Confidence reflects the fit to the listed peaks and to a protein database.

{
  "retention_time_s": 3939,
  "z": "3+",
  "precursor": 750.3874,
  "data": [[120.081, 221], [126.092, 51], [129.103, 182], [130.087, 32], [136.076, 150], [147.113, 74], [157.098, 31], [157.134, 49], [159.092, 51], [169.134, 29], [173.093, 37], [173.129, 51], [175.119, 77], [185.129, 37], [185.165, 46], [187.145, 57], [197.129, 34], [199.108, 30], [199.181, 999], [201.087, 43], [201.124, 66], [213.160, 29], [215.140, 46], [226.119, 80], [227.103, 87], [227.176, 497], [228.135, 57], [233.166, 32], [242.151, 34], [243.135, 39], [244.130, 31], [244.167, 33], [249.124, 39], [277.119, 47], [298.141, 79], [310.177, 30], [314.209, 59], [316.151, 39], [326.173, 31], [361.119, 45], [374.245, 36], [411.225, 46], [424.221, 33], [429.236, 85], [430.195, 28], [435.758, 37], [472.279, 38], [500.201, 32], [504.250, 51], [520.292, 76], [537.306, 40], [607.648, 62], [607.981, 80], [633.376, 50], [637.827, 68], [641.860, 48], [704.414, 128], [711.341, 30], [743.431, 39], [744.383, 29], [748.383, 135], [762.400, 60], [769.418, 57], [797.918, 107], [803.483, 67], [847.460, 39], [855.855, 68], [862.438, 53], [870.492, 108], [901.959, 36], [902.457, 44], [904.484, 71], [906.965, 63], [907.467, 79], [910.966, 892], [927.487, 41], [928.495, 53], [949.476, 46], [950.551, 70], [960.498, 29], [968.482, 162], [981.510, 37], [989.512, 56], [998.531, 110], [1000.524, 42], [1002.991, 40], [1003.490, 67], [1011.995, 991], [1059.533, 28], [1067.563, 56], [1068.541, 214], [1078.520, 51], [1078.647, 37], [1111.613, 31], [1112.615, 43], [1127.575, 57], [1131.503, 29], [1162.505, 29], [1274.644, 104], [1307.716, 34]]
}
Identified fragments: 175.119 is y1, 520.292 is y4, 633.376 is y5, 704.414 is y6, 803.483 is y7, 950.551 is y8, 1078.647 is y9, 1307.716 is y11, 762.400 is y13++, 797.918 is y14++, 862.438 is y15++, 910.966 is y16++, 968.482 is y17++, 1011.995 is y18++, 1068.541 is y19++, 227.176 is b2, 314.209 is b3, 429.236 is b4, 901.959 is y16-H2O++, 902.457 is y16-NH3++, 1002.991 is y18-H2O++, 1003.490 is y18-NH3++, 1059.533 is y19-H2O++, 411.225 is b4-H2O, 199.181 is a2, 744.383 is precursor-H2O+++, 157.134 is int(AL-CO), 173.093 is int(EA-CO), 173.129 is int(LS-CO), 185.129 is int(AL), 187.145 is int(LT-CO), 197.129 is int(LT-H2O), 199.108 is int(PE-CO), 201.087 is int(EA), 201.124 is int(LS), 215.140 is int(LT), 227.103 is int(PE), 244.130 is int(DK), 298.141 is int(PEA), 316.151 is int(LSD), 120.081 is Imm-F
Sequences that fit:
* ILSDPEASENDKFVALTMLR (99%)
Modified residues: none; Formula: C98H161N25O33S; Calculated monoisotopic mass: 2248.1409 Da; Bonds covered: 15 of 19; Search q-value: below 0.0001
Likely interfering peptide: ILFEQGYILNYK, 2+, precursor 750.91. Ions: 147.113 is y1, 310.177 is y2, 374.245 is b3, 424.221 is y3, 537.306 is y4, 998.531 is y8, 1127.575 is y9, 1274.644 is y10

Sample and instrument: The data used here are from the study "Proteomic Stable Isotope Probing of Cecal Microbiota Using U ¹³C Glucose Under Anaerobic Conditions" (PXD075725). Sample conditions: organism: mouse cecal microbiota; treatment: 100% U-13C glucose labelling; medium: deoxygenated M9 medium with 0.3 g/L sodium thioglycolate; setting: anaerobic incubation. Enzymatic digestion was performed using trypsin. These are HCD spectra acquired on Orbitrap Fusion Lumos.